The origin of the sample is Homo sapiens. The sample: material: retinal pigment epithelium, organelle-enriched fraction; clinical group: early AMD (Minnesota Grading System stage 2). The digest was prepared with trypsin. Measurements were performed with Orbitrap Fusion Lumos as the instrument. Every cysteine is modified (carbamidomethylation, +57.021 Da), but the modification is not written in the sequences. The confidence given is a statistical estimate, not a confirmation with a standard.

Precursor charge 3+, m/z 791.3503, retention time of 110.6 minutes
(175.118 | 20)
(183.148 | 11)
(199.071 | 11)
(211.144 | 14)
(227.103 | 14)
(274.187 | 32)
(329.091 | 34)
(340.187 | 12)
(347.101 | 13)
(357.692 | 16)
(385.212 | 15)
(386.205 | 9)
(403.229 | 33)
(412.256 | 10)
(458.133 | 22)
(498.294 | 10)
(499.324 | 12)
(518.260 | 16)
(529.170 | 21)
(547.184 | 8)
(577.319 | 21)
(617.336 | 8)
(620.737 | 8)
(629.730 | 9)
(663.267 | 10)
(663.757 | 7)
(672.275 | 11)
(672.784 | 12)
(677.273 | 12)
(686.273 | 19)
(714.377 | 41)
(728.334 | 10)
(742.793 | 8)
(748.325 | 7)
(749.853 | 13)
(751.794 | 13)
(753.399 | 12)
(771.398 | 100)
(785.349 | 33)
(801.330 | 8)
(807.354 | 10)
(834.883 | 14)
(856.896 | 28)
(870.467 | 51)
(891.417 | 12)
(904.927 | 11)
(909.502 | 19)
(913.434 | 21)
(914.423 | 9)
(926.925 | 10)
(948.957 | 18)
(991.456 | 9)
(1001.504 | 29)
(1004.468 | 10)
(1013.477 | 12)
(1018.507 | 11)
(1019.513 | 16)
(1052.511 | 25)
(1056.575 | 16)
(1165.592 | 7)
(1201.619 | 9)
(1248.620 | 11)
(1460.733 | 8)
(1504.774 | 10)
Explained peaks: y1 175.118, y2 274.187, y3 403.229, y4 518.260, y6 714.377, y6^2 357.692, y7 771.398, y7^2 386.205, y8 870.467, y9 1001.504, y11 1201.619, y14 1460.733, y15^2 807.354, y16^2 856.896, y17^2 913.434, y18^2 948.957, y19^2 1013.477, b3 347.101, b5 547.184, y7-H2O 753.399, y17-NH3^2 904.927, y19-H2O^2 1004.468, b3-H2O 329.091, b4-H2O 458.133, b5-H2O 529.170, precursor-H2O^3 785.349
Rank 1: EGCEAIVDTGTSLMVGPVDEVR with a calcium ion in place of two protons (+37.947 Da) (unlocalised) 0.90
Taxon: Homo sapiens
Neutral mass: 2371.029 Da